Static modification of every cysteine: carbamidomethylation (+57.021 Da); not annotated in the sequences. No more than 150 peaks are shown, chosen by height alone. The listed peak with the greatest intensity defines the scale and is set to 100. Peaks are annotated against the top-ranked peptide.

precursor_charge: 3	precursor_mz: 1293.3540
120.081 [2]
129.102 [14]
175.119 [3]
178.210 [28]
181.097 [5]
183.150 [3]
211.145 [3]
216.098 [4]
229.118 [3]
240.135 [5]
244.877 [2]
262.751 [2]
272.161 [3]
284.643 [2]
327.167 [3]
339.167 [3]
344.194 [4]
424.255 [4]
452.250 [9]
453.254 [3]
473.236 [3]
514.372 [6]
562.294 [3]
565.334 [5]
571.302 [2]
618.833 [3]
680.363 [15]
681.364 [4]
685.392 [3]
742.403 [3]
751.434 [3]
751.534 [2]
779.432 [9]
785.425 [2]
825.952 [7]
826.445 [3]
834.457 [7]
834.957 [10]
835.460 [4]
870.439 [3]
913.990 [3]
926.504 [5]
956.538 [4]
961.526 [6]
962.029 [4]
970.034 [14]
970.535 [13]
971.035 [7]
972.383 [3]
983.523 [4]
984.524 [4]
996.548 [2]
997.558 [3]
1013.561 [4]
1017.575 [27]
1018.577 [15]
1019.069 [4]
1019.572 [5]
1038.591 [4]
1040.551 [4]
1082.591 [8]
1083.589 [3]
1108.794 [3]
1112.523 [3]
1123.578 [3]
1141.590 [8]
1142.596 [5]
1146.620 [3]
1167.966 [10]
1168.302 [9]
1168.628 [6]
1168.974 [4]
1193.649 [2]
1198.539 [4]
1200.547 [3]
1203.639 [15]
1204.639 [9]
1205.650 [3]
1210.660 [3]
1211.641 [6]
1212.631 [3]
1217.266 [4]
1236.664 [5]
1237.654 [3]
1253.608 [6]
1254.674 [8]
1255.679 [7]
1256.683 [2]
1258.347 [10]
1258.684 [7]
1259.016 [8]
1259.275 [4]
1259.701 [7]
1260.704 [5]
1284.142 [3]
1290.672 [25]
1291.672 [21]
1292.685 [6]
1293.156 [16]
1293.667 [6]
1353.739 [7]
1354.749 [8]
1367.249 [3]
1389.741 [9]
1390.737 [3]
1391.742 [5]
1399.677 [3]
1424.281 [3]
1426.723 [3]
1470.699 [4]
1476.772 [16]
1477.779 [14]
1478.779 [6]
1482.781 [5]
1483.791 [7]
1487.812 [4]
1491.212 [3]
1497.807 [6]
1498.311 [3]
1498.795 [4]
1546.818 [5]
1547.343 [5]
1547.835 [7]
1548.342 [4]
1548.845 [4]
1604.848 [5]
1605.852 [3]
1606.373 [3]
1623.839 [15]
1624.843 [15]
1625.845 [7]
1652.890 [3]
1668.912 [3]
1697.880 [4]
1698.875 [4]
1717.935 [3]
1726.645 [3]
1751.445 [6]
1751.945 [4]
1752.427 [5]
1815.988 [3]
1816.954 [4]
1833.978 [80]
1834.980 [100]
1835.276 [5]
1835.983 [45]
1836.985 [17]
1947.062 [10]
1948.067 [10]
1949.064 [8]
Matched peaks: nothing assigned
Sequences that fit: not identified
Measured neutral mass: 3877.040 Da

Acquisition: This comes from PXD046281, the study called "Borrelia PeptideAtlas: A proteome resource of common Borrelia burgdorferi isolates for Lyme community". The sample was taken from Borreliella burgdorferi.